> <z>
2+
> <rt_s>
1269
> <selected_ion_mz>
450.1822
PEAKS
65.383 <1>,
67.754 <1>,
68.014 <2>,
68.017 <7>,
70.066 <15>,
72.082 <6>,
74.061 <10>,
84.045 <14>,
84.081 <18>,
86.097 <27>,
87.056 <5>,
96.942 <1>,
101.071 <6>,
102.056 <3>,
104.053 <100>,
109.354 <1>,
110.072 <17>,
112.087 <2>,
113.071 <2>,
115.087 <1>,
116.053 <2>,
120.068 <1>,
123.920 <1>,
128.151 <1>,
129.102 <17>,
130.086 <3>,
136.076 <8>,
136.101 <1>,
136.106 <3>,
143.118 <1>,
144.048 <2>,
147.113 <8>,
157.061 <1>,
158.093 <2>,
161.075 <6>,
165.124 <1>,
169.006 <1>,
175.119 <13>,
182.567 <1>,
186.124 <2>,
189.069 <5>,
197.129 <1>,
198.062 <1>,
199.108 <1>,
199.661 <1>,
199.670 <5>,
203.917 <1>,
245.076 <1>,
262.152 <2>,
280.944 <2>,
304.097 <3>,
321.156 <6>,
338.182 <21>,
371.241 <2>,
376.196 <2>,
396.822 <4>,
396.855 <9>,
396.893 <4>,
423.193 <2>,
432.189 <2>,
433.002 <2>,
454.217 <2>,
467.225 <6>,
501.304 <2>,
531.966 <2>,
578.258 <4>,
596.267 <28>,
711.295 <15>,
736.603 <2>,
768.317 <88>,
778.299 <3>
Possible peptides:
1) MGDEEYR - 99%
Precursor mass error: +0.8 ppm | Matched intensity: 59% | Cleavages seen: 6 of 6 | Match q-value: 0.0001
Fragment assignments:
84.045 immonium E-H2O
102.056 immonium E
104.053 immonium M
112.087 immonium R-NH3
136.076 immonium Y
158.093 y1-NH3
161.075 a2
175.119 y1
189.069 b2
245.076 internal-DE
304.097 b3
321.156 y2-NH3
338.182 y2
467.225 y3
578.258 y4-H2O
596.267 y4
711.295 y5
768.317 y6

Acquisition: The sample material stems from Schistosoma mansoni. The sample: material: esophageal fragment; time: adult, 45 days after mouse infection. Proteins were subjected to digestion with trypsin.